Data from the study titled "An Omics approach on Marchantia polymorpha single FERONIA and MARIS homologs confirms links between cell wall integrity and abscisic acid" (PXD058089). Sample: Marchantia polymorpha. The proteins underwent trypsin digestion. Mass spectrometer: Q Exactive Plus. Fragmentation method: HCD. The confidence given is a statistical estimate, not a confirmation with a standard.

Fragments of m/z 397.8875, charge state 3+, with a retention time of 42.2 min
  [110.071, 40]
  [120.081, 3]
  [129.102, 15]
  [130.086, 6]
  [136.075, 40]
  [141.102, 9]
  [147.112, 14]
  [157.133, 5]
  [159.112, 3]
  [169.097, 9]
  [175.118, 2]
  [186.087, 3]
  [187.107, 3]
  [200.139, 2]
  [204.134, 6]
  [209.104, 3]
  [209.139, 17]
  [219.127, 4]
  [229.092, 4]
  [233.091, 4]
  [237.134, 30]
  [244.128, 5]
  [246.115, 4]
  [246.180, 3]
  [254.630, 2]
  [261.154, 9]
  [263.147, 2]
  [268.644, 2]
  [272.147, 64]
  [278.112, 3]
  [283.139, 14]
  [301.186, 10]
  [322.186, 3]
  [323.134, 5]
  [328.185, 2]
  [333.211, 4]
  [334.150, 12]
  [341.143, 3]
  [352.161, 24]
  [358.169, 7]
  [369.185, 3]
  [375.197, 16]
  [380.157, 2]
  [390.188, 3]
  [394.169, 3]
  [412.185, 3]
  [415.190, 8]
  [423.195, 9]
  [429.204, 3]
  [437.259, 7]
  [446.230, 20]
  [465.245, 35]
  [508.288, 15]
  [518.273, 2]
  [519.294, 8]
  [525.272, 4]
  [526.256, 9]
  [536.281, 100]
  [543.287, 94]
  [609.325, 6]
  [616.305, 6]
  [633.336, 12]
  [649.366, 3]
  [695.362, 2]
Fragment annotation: y1 +K (147.112), y2 +N (261.154), y3 +N (375.197), y4 +A (446.230), y5 +P (543.287), y5++ (272.147), b2 +HV (237.134), b3 +D (352.161), b4 +I (465.245), b5 +A (536.281), b5++ (268.644), b6 +I (649.366), y1-H2O (129.102), y1-NH3 (130.086), y2-NH3 (244.128), y3-NH3 (358.169), y4-NH3 (429.204), y5-NH3 (526.256), b3-H2O (334.150), b5-H2O (518.273), a2 (209.139), a5 (508.288), int. PA-CO (141.102), int. PA (169.097), int. AN (186.087), int. NN (229.092), int. PAN (283.139), int. VDI (328.185), imm. H (110.071)
Suggested sequence: HVDIAIPANNK, probability 0.99
Modifications: none | Explained intensity: 75% | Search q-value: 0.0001 | Source protein: Small ribosomal subunit protein uS2 (AXG93_4751s1100, A0A176VH07) | Protein positions: 151-161 | Taxon: Marchantia polymorpha